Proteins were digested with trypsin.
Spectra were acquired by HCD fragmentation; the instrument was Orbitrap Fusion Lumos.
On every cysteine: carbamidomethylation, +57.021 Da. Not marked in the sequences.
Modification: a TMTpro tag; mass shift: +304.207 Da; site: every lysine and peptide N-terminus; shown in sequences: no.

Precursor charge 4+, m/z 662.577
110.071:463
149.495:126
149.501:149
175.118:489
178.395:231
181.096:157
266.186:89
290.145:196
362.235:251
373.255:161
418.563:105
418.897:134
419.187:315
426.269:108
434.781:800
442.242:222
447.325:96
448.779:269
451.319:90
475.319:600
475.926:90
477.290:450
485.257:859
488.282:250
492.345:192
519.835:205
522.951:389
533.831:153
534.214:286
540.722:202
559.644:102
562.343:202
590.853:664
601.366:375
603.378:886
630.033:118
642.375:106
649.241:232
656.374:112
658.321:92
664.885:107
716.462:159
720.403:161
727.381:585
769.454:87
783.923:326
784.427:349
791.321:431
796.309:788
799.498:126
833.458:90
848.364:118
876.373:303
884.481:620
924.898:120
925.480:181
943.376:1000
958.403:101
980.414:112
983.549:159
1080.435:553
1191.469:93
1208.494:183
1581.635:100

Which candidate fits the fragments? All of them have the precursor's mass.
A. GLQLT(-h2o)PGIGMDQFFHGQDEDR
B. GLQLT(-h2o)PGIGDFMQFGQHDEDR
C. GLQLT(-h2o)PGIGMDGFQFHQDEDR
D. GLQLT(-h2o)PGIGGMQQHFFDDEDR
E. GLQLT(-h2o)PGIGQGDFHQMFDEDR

D. Matched b and y ions stand at 13 for A, 13 for B, 13 for C, 19 for D and 13 for E.

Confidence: 90%
Ion assignments: 175.118 y1, 290.145 y2, 419.187 y3, 534.214 y4, 649.241 y5, 796.309 y6, 943.376 y7, 1080.435 y8, 540.722 y8 2+, 1208.494 y9, 1581.635 y13, 791.321 y13 2+, 876.373 y15 2+, 924.898 y16 2+, 362.235 b1, 475.319 b2, 603.378 b3, 716.462 b4, 799.498 b5, 1191.469 y9-NH3, 447.325 a2, 658.321 p-NH3 4+, 181.096 int(T(-h2o)P), 110.071 imm. H